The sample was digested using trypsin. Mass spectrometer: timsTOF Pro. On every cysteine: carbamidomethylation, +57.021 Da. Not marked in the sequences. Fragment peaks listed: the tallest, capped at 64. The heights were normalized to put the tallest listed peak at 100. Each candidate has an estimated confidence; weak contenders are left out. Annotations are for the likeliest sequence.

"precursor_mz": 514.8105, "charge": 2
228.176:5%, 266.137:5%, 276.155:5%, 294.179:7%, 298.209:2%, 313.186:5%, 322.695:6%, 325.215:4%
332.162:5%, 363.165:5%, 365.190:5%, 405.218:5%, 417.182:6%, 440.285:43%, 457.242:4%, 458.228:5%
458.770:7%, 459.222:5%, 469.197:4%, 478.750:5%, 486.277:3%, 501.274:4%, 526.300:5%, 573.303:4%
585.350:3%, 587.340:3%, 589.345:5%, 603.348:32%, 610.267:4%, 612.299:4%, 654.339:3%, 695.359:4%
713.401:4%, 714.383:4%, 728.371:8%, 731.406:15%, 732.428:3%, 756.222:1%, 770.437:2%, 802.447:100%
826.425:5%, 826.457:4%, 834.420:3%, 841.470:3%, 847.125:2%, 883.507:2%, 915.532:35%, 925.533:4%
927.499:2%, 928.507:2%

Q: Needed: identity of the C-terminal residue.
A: Lysine, i.e. K.

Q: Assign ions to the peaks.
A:
440.285 → y4+
603.348 → y5+ +Y
731.406 → y6+ +Q
802.447 → y7+ +A
915.532 → y8+ +L
298.209 → b3+ +ILA
589.345 → b5+ +QY
714.383 → y6-NH3+
294.179 → int(PPV)
313.186 → int(LAQ)
363.165 → int(AQY)
457.242 → int(YPPV)

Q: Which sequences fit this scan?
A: ILAQYPPVK (99%)

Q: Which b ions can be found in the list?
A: b3 and b5.